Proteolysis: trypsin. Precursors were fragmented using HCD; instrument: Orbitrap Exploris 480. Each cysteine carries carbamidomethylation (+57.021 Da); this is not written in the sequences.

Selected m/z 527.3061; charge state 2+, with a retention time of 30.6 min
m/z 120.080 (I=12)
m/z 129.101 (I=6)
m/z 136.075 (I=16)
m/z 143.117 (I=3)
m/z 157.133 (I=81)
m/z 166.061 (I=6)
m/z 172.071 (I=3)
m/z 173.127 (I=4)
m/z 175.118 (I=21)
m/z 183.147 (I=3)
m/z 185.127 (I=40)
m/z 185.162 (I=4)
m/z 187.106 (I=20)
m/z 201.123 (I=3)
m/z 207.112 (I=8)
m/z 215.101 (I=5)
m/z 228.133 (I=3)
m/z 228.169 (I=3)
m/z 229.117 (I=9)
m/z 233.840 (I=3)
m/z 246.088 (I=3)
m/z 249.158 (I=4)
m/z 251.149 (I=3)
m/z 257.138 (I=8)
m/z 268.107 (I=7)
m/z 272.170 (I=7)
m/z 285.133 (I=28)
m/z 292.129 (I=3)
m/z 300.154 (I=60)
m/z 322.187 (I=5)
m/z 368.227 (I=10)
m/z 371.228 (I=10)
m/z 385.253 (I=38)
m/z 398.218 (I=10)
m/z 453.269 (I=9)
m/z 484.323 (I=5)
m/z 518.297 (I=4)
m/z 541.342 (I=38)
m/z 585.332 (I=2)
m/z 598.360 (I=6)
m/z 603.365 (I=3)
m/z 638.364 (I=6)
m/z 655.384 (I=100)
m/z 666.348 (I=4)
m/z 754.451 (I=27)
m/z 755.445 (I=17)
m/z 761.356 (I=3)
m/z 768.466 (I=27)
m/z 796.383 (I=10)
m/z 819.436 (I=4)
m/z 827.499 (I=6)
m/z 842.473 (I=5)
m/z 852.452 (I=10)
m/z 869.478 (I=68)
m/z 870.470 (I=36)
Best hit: AIDVNGVPLR
Conf.: firm
Other contenders: nothing close
Modified residues: none
Mass error: -0.2 ppm
Share of listed intensity explained: 65%
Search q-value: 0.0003
Measured neutral mass: 1052.598 Da
Ions assigned: 157.133 a2, 172.071 internal-NG, 175.118 y1, 185.127 b2, 187.106 internal-DV-28, 201.123 internal-ID-28, 215.101 internal-DV, 229.117 internal-ID, 300.154 b3, 368.227 y3-17, 385.253 y3, 484.323 y4, 518.297 prec-18(2+), 541.342 y5, 638.364 y6-17, 655.384 y6, 754.451 y7, 852.452 y8-17, 869.478 y8